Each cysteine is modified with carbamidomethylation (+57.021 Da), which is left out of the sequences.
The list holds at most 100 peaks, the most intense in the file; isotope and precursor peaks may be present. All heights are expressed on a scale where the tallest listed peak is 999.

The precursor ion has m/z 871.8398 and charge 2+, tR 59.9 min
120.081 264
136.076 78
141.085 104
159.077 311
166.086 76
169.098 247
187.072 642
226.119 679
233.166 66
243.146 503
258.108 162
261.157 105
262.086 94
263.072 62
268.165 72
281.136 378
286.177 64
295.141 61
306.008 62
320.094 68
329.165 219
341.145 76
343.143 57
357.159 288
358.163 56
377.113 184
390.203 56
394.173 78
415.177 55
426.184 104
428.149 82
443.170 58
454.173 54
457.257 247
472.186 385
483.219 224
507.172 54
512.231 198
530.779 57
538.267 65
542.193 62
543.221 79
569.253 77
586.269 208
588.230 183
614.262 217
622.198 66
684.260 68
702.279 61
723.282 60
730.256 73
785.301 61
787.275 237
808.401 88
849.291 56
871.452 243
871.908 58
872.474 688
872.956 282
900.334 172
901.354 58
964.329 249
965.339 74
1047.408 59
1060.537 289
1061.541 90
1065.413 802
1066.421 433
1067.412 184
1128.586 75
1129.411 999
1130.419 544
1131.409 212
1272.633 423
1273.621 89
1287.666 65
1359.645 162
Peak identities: [(166.086, "y1+"), (428.149, "y3+"), (542.193, "y5+"), (730.256, "y7+"), (787.275, "y8+"), (1129.411, "y12+"), (187.072, "b2+"), (258.108, "b3+"), (483.219, "b6+"), (614.262, "b7+"), (723.282, "y8-CH4SO+"), (1065.413, "y12-CH4SO+"), (159.077, "a2+"), (586.269, "a7+"), (226.119, "int(PAG)"), (262.086, "int(GGM(ox))"), (320.094, "int(GM(ox)D)"), (343.143, "int(GMPG)"), (357.159, "int(PAGM)"), (377.113, "int(GGM(ox)D)"), (120.081, "immonium F"), (358.163, "int(PAGM) M+1"), (1066.421, "y12-CH4SO+ M+1"), (1130.419, "y12+ M+1")]
Best hit: DAAPAGMPGGMGGMGGM(ox)DF
Chance of being right: 98%
Modifications: oxidation on M17; Formula: C70H107N19O25S4; Theoretical neutral mass: 1741.6568 Da; Precursor error: +4.7 ppm; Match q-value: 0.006; Protein: Chaperonin GroEL (groEL, P0CB35); Position in protein: 528-546; Order not fixed by the main ion series: D1-A2, P4-G6, P8-M11, G13-M14, M17-D18

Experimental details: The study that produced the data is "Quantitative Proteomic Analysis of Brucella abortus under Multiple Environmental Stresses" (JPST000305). The sample was taken from Brucella abortus. Conditions of this sample: strain: 104-M; material: cells. Proteolytic enzyme: trypsin. Acquired on Q Exactive.